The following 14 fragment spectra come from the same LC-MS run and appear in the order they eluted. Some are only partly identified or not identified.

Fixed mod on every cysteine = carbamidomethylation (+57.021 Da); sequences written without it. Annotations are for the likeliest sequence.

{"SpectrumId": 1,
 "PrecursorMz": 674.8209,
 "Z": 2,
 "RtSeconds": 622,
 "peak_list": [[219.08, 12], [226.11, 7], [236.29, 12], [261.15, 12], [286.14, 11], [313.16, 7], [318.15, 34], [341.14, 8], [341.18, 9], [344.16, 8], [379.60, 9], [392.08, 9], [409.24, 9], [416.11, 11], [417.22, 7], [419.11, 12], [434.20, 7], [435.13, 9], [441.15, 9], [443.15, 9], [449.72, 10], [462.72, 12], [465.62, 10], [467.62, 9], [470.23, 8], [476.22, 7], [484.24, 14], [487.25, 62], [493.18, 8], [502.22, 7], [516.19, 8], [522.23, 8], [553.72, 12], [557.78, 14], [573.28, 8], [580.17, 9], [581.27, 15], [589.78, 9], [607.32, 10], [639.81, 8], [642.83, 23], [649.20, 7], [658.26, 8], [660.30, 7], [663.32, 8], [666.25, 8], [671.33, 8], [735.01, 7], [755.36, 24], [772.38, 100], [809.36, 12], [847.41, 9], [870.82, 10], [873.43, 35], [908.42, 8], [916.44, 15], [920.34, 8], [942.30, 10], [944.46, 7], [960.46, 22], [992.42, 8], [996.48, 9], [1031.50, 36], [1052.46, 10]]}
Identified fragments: 772.38 (y7), 487.25 (y4), 1031.50 (y10), 873.43 (y8), 318.15 (b3), 755.36 (y7-17), 960.46 (y9), 261.15 (y2), 286.14 (int STP), 589.78 (y11^2+), 341.14 (int PEN), 470.23 (y4-17), 476.22 (b5)
Possible peptides:
- AVM[+15.9949]ASTPTSPENK 99%

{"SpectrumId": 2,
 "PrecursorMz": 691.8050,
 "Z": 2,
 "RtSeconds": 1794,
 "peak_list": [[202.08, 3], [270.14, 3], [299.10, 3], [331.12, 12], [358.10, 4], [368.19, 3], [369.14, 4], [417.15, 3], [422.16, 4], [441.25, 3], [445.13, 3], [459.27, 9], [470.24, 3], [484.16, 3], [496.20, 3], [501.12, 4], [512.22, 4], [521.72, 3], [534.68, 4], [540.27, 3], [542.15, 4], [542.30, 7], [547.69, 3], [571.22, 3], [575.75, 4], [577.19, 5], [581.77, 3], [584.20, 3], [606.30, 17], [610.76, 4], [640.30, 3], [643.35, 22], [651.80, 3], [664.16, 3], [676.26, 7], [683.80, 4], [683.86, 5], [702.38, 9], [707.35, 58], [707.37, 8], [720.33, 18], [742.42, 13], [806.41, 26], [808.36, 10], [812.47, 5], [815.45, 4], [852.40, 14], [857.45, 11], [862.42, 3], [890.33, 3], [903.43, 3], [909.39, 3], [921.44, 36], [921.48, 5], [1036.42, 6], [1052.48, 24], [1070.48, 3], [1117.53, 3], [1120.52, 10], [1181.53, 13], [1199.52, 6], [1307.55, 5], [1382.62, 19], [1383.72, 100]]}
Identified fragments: 707.35 (y6), 921.44 (y8), 806.41 (y7), 1052.48 (y9), 643.35 (y6-64), 606.30 (y5), 742.42 (y7-64), 1181.53 (y10), 331.12 (b3), 857.45 (y8-64), 459.27 (y4), 676.26 (b6), 542.30 (y5-64), 577.19 (b5), 1117.53 (y10-64), 445.13 (b4-17), 903.43 (y8-18)
Possible peptides:
- SNEMDVTM[+15.9949]GNIR 99%

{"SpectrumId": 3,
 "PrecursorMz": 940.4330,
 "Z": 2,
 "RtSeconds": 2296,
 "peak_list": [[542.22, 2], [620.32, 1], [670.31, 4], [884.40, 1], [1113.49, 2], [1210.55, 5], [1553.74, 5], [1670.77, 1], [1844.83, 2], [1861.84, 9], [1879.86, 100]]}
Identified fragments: 1879.86 (prec), 1553.74 (y14), 1210.55 (y10), 670.31 (b7), 542.22 (b6), 1113.49 (b10), 620.32 (y6)
Possible peptides:
- NPDGASKPWCFTTSPSK 90%

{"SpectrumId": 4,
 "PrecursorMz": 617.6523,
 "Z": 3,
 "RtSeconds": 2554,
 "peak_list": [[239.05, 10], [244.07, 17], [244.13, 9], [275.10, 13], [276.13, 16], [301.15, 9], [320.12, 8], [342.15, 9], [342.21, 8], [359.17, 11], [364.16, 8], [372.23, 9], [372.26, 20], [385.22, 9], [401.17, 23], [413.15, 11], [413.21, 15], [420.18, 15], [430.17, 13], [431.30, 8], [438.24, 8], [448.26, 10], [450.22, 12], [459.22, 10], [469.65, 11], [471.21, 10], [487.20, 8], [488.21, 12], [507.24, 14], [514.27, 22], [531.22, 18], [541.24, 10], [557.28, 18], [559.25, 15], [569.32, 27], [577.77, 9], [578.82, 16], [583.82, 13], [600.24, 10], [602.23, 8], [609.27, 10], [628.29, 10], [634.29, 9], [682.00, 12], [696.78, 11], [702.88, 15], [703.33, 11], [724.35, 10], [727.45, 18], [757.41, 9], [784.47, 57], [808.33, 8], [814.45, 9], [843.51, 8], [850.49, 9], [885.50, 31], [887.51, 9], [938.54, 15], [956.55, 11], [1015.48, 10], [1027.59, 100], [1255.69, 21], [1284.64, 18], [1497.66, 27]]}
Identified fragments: 1027.59 (y11), 784.47 (y8), 885.50 (y9), 569.32 (y12-18^2+), 372.26 (y3), 727.45 (y7), 938.54 (y10-18), 430.17 (b4-18), 956.55 (y10), 757.41 (y15-18^2+), 244.13 (int AAT), 320.12 (b3)
Possible peptides:
- GDFQFTQAATGGGQIKPK 90%

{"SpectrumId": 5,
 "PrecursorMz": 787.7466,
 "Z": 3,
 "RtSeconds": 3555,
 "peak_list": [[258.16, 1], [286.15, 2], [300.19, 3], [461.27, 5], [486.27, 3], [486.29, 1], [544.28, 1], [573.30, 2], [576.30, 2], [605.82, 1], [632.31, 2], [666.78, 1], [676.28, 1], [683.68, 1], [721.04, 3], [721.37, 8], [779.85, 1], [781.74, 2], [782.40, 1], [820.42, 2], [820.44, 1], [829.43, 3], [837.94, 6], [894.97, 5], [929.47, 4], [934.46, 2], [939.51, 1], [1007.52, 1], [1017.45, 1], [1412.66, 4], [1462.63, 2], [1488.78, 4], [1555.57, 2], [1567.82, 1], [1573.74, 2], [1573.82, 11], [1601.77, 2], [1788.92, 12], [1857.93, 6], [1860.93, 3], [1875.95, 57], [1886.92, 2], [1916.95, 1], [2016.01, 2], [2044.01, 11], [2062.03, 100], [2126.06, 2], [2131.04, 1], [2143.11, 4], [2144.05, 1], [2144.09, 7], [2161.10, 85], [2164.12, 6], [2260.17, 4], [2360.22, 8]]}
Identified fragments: 2062.03 (y18), 2161.10 (y19), 1875.95 (y17), 1788.92 (y16), 2044.01 (y18-18), 721.37 (y19^3+ isotope), 2144.09 (y19-17), 1857.93 (y17-18), 837.94 (y15^2+), 894.97 (y16^2+), 461.27 (y4), 2260.17 (y20), 1488.78 (y13), 929.47 (y17-18^2+), 2143.11 (y19-18), 300.19 (b3), 721.04 (y19^3+), 486.27 (b4), 829.43 (y15-17^2+), 934.46 (y8), 820.42 (y7), 286.15 (int VW), 576.30 (y5), 573.30 (b5), 781.74 (prec-18^3+), 258.16 (int VW-28)
Possible peptides:
- TVVWSNSVRPTSLNLMDEGKK 99%

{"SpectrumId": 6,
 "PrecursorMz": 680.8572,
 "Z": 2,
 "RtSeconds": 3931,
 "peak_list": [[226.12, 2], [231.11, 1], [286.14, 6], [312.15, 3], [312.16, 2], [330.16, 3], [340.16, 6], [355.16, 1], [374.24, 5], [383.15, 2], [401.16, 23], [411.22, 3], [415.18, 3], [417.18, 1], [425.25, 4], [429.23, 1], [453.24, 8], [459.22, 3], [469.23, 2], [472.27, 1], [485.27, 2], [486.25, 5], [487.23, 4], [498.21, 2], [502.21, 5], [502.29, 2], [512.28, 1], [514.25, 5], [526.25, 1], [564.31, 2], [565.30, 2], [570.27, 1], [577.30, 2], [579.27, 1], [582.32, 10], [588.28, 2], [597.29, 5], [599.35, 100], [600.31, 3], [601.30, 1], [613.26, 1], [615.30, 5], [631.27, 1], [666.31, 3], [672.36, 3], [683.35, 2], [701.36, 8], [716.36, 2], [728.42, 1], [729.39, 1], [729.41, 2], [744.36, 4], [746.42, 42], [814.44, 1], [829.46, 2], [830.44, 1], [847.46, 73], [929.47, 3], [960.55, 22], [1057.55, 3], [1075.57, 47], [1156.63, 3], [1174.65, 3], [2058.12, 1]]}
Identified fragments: 599.35 (y5), 847.46 (y7), 1075.57 (y9), 746.42 (y6), 401.16 (b4), 960.55 (y8), 582.32 (y5-17), 453.24 (int PQNI), 340.16 (int PQN), 286.14 (b3), 615.30 (b6), 514.25 (b5), 486.25 (a5), 597.29 (b6-18), 374.24 (y3), 744.36 (b7-18), 487.23 (int FPQN), 330.16 (int DIT), 1057.55 (y9-18), 1156.63 (y10-18), 312.15 (int DIT-18), 226.12 (int PQ), 502.29 (y4), 485.27 (y4-17), 829.46 (y7-18), 383.15 (b4-18), 729.39 (y6-17), 429.23 (int VDIT), 830.44 (y7-17)
Possible peptides:
- DAVDITFPQNIK 99%

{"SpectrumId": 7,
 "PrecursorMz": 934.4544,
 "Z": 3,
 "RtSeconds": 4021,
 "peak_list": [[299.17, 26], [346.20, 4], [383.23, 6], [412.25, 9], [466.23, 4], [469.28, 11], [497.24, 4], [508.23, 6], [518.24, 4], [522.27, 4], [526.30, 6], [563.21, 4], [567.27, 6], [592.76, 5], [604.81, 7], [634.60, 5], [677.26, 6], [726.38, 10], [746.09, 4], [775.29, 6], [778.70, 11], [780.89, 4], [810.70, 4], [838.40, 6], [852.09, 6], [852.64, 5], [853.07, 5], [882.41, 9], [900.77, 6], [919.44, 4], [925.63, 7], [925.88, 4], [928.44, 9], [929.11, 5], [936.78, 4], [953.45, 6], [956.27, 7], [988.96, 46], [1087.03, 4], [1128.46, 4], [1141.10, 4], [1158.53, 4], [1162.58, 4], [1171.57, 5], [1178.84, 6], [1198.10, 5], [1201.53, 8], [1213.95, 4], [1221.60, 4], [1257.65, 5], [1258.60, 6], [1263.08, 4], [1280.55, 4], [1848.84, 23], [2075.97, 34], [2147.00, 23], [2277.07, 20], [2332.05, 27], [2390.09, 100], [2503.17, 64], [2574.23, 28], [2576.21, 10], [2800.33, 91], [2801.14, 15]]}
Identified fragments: 2390.09 (y24), 2503.17 (y25), 988.96 (y19^2+), 2075.97 (y20), 2574.23 (y26), 299.17 (b3), 2147.00 (y21), 1848.84 (y18), 469.28 (b5), 726.38 (b8), 928.44 (prec-18^3+), 882.41 (y8), 412.25 (b4), 604.81 (y12^2+), 953.45 (y9), 526.30 (b6), 1158.53 (y23-17^2+)
Possible peptides:
- NLALGGEAVQSSTYSDLAAAHNAVDGNR 90%

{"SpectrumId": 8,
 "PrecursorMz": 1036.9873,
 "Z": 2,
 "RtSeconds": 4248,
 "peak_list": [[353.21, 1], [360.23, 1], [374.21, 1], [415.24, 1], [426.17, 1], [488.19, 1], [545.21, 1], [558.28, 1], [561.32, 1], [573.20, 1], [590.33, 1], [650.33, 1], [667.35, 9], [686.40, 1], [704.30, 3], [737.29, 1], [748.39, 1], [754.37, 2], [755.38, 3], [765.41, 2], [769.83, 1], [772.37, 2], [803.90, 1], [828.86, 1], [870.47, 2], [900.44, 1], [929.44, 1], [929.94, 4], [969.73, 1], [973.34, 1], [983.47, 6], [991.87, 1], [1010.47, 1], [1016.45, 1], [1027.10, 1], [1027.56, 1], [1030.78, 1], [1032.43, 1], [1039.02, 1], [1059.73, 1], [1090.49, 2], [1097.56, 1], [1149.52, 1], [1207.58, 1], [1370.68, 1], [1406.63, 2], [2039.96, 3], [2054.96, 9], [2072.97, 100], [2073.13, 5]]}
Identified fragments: 2072.97 (prec), 667.35 (y5), 983.47 (y8), 704.30 (b8), 1406.63 (b14), 1090.49 (b11), 754.37 (y6), 573.20 (b7-18), 929.44 (y16^2+)
Possible peptides:
- SGACGTGLCLLTQSPPYYK 90%

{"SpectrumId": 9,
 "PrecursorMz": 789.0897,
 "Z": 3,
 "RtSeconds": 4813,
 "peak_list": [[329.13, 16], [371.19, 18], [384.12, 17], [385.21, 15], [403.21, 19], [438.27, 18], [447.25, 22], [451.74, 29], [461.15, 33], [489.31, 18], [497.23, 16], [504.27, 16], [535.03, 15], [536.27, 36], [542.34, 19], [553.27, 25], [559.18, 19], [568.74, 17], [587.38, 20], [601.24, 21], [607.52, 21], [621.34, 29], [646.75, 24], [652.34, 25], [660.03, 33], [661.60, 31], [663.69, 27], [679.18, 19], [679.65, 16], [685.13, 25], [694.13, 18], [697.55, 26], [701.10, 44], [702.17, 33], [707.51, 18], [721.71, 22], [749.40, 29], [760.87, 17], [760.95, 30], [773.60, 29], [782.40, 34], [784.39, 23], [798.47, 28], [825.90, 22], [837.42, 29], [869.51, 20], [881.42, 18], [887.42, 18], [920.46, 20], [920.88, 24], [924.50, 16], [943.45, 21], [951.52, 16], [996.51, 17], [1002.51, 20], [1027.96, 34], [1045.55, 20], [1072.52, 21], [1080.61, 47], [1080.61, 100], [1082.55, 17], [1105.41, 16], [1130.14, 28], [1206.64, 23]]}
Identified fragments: 1080.61 (y10), 798.47 (y7), 587.38 (y5), 869.51 (y8)
Possible peptides:
- EALLGGCTVVAVDPNAPNVLVTR 60%
- none of these 40%

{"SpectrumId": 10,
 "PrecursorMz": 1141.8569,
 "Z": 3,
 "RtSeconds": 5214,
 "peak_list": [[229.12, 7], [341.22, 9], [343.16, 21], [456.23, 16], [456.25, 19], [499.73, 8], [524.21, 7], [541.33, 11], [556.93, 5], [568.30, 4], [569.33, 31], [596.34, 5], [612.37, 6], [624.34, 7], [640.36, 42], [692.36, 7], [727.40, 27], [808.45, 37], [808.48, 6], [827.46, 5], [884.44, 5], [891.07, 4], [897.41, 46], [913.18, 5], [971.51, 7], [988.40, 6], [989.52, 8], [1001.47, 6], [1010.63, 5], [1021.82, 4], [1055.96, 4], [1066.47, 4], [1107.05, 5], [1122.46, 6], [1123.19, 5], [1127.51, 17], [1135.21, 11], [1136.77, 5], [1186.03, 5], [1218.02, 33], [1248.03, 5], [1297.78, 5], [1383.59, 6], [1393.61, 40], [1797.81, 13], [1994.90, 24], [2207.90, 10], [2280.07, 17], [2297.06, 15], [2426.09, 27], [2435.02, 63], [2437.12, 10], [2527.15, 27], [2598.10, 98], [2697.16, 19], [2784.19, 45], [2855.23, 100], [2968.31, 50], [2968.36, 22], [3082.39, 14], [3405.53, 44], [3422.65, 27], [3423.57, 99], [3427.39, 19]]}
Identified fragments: 2855.23 (y24), 3423.57 (prec), 2598.10 (y21), 2435.02 (y20), 2968.31 (y25), 897.41 (y7), 2784.19 (y23), 640.36 (b6), 808.45 (b8-18), 1218.02 (y20^2+), 569.33 (b5), 2426.09 (b21), 727.40 (b7), 2527.15 (b22), 343.16 (b3), 456.25 (b4), 2697.16 (y22), 1127.51 (y9), 2297.06 (b20), 541.33 (a5), 341.22 (int INL), 499.73 (y8^2+), 989.52 (b9), 229.12 (b2), 524.21 (y4), 971.51 (b9-18), 612.37 (a6), 1383.59 (y23-18^2+), 1186.03 (y20-64^2+)
Possible peptides:
- DINLIASVYPETHYDSYDSLETPYISM[+15.9949]DR 90%

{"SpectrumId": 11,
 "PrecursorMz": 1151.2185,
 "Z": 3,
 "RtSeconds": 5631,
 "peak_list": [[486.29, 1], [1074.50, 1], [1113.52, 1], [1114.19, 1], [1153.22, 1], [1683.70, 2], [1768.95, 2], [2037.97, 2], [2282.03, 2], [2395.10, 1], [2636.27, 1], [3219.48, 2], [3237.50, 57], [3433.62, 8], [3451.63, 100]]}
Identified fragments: 3451.63 (prec), 3237.50 (y27), 1768.95 (b15), 1683.70 (y14), 2282.03 (y19), 3219.48 (y27-18), 2037.97 (y17), 2395.10 (y20), 1113.52 (y9), 486.29 (y4), 2636.27 (y22)
Possible peptides:
- LTPENNFQILEDIKIPDDQDYFSDDPLEK 90%

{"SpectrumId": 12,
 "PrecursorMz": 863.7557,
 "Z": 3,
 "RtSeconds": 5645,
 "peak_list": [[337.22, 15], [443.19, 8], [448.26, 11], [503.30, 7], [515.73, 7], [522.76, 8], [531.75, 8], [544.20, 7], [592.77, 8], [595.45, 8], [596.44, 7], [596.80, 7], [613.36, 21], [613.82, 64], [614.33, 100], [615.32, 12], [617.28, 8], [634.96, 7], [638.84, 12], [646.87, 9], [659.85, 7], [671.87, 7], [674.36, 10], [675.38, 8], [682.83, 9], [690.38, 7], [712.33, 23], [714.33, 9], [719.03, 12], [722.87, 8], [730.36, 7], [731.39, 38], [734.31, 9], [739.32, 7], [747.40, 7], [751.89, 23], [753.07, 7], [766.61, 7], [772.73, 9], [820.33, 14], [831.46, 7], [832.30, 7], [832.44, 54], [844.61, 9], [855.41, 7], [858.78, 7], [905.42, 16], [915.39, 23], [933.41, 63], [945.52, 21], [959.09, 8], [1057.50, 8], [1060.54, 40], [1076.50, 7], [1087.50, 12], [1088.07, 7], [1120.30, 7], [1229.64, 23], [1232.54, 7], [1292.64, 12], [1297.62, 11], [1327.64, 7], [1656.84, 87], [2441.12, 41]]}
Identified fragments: 1656.84 (y16), 933.41 (b8), 832.44 (y8), 1060.54 (y10), 731.39 (y7), 915.39 (b8-18), 751.89 (y14^2+), 945.52 (y9), 905.42 (a8), 1292.64 (y12), 1087.50 (b10), 1297.62 (b12), 674.36 (y6), 734.31 (b6), 1057.50 (y20-17^2+)
Possible peptides:
- LTLMCDQAPGPITMDLTGDLDALK 90%

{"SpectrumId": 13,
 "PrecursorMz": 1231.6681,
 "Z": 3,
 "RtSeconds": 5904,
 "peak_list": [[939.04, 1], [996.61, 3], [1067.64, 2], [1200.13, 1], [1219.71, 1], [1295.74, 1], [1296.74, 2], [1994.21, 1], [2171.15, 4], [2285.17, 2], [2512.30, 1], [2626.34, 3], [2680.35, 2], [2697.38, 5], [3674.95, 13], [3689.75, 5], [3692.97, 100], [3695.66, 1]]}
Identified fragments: 3692.97 (prec), 2697.38 (b24), 2171.15 (b19), 2626.34 (b23), 996.61 (y9), 2285.17 (b20), 1067.64 (y10), 2680.35 (b24-17), 1219.71 (y22^2+), 2512.30 (b22), 1295.74 (y12), 939.04 (y17^2+)
Possible peptides:
- GSLQYEFSTEILHTPIQLININNAPAQIVEVLK 90%

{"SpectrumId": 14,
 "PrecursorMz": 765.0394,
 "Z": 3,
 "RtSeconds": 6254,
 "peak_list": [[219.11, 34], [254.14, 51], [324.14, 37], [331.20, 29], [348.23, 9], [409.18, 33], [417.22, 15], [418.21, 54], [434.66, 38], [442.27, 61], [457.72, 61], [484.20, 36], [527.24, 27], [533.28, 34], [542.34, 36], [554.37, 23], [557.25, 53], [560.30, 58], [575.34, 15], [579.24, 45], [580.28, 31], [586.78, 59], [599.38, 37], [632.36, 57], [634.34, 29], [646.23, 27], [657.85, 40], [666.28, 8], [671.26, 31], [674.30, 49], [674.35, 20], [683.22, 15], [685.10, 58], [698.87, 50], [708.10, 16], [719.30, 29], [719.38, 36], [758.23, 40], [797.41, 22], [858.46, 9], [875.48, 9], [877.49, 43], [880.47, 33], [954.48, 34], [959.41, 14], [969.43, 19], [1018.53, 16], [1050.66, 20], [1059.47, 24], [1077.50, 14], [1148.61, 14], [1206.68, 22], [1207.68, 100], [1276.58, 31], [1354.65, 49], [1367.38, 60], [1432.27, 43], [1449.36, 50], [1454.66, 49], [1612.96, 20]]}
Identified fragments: 560.30 (b5), 632.36 (y6), 219.11 (b2), 533.28 (y5), 1276.58 (b12), 331.20 (y3), 1059.47 (b10-17), 674.35 (b6), 858.46 (y9-17), 875.48 (y9)
Possible peptides:
- AFLEVNEEGSEAAAATAVMAVGR 90%

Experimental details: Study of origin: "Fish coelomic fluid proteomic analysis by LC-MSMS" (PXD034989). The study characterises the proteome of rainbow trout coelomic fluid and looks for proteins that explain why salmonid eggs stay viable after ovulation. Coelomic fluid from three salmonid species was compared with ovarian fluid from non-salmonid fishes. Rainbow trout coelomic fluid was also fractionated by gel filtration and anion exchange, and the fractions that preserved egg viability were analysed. Peptides were produced with trypsin as the protease. For these measurements the instrument was timsTOF Pro.